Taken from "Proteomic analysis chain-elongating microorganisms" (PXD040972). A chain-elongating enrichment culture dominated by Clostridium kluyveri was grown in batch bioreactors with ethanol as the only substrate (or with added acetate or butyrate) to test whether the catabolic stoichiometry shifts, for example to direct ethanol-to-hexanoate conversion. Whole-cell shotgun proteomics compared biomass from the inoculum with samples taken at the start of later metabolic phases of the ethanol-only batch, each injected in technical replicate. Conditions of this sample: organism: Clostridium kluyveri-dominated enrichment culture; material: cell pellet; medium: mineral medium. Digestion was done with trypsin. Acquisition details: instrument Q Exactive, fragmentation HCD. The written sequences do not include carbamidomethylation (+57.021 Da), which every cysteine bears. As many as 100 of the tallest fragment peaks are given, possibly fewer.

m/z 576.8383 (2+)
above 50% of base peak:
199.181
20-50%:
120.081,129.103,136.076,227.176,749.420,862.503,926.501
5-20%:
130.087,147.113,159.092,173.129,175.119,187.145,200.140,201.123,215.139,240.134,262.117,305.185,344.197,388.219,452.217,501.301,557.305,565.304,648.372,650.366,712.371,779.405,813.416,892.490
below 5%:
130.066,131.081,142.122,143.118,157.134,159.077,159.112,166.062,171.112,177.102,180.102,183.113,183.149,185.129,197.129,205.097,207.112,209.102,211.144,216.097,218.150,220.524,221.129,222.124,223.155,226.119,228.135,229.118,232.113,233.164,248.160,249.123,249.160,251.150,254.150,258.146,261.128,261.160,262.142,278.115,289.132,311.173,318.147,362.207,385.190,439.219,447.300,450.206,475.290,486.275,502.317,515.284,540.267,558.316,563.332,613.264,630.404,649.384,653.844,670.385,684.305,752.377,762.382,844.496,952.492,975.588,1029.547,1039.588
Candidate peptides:
#1 IIITFLM[Oxidation]GTK	high, 99%
PTMs: oxidation on M7; Mass error: -0.3 ppm; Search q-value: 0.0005; Residues the ladder does not order: none
Annotation:
y1: 147.11
y2: 248.16
y3: 305.19
y4: 452.22
y5: 565.30
y6: 712.37
y7: 813.42
y8: 926.50
y9: 1039.59
b2: 227.18
y1-H2O: 129.10
y1-NH3: 130.09
y4-CH4SO: 388.22
y5-CH4SO: 501.30
y6-CH4SO: 648.37
y7-CH4SO: 749.42
y8-CH4SO: 862.50
y9-CH4SO: 975.59
a2: 199.18
internal LM[Oxidation]G: 318.15
internal ITF-H2O: 344.20
internal ITF: 362.21
internal IITF: 475.29
Imm-F: 120.08